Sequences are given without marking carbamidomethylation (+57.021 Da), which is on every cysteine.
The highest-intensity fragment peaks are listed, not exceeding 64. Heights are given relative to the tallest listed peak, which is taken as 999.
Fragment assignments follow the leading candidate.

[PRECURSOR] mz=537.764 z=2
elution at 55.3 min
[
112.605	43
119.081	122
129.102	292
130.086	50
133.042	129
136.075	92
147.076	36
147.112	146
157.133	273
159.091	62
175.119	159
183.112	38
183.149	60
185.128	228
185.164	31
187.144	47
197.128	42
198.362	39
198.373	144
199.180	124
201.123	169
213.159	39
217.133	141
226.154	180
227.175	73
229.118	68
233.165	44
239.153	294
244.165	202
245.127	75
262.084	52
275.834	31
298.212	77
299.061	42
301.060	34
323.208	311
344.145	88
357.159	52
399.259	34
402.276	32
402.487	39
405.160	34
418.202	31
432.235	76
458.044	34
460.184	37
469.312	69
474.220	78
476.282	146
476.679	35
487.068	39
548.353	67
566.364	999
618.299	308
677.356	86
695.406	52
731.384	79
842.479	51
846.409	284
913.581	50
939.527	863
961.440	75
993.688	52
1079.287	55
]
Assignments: y1 = 175.12; y3 = 432.24; y5 = 618.30; y6 = 731.38; y7 = 846.41; y8 = 961.44; b2 = 229.12; b3 = 344.15; a2 = 201.12; imm W = 159.09
Leading candidate: LDDLADWAR
Estimated confidence: 99%
Elemental formula: C47H71N13O16
Theoretical neutral mass: 1073.5142 Da
Explained intensity: 17%
Bond coverage: 6 of 8
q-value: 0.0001
From protein: Putative nadh-plastoquinone oxidoreductase (G4V5Q1)
Location: 61-69
Measured neutral mass: 1073.513 Da

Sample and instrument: Organism of origin: Schistosoma mansoni. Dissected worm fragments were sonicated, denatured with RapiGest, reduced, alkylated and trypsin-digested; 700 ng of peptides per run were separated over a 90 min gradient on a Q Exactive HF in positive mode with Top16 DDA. The sample: material: esophageal fragment of adult worm; time: adult, 45 days after mouse infection. Digestion was done with trypsin. Analysis was carried out on Q Exactive HF.